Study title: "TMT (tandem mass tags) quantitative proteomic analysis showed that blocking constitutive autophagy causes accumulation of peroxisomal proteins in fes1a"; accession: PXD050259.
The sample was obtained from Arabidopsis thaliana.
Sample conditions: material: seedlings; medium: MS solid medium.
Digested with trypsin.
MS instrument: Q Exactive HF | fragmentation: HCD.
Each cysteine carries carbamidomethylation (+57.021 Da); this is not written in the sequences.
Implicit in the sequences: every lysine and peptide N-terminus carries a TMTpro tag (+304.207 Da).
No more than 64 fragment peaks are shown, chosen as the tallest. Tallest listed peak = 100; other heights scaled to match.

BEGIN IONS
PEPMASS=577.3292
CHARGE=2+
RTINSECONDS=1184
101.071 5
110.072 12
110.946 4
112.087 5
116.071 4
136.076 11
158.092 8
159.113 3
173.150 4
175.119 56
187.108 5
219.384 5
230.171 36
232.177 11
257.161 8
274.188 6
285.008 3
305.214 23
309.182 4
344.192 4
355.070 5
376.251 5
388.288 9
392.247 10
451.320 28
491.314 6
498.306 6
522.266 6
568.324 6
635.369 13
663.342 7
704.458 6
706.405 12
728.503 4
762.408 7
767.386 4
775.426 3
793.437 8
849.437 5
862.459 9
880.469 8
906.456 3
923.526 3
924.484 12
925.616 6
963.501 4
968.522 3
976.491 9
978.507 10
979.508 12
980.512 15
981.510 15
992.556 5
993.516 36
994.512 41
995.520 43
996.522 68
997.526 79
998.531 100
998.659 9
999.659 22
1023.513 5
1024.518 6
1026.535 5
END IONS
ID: SVSGASSVR (0.99)
Modified residues: only the fixed ones
Explained intensity: 22%
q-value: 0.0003
Precursor neutral mass: 1152.644 Da
Order taken from the database: S3-G4
Labelled peaks:
| m/z | ion |
|---|---|
| 112.087 | R-NH3 immonium |
| 158.092 | y1-NH3 |
| 175.119 | y1 |
| 257.161 | y2-NH3 |
| 274.188 | y2 |
| 305.214 | tag ion |
| 344.192 | y3-NH3 |
| 392.247 | b1 |
| 491.314 | b2 |
| 568.324 | parent-H2O++ |
| 635.369 | b4 |
| 663.342 | y7 |
| 706.405 | b5 |
| 762.408 | y8 |
| 775.426 | b6-H2O |
| 793.437 | b6 |
| 862.459 | b7-H2O |
| 880.469 | b7 |